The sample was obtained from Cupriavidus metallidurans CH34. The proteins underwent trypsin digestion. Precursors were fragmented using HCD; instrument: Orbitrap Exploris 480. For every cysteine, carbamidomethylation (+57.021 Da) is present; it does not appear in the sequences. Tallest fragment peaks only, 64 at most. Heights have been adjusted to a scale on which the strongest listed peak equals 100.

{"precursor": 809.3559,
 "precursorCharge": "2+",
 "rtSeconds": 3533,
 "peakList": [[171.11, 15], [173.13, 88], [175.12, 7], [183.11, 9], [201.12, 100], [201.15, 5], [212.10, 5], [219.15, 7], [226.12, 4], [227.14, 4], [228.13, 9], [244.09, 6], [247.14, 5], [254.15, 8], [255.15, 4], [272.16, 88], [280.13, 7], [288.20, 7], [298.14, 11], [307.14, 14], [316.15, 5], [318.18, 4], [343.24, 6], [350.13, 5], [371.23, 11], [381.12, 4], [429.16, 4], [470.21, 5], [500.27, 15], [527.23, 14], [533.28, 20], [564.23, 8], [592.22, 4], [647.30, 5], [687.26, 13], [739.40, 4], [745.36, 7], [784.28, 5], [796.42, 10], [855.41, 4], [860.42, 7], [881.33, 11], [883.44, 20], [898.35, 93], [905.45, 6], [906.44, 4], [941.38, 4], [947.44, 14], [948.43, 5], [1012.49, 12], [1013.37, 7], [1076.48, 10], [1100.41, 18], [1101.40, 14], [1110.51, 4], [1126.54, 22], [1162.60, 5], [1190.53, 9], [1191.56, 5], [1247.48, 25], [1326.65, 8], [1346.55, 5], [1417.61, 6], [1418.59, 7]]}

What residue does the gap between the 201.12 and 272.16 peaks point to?
Gap: 71.04 | Match: alanine (A) | Residue mass: 71.04

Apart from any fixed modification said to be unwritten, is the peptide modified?
No, nothing to report.

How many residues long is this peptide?
It has 14 residues.

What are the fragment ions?
y2 +CK 307.14, y3 +Y 470.21, y4 +G 527.23, y5 +C 687.26, y7 +PN 898.35, y8 +D 1013.37, y9 +S 1100.41, y10 +F 1247.48, y11 +V 1346.55, y12 +A 1417.61, b2 +TV 201.12, b3 +A 272.16, b4 +V 371.23, y6-NH3 784.28, y7-NH3 881.33, b2-H2O 183.11, b3-H2O 254.15, a2 173.13, internal VA 171.11, internal PN 212.10, internal VF-CO 219.15, internal VF 247.14, internal AVF 318.18, internal FSD 350.13, internal CGY 381.12, internal PNCG 429.16, internal PNCGY 592.22

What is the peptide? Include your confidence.
* TVAVFSDPNCGYCK (99%)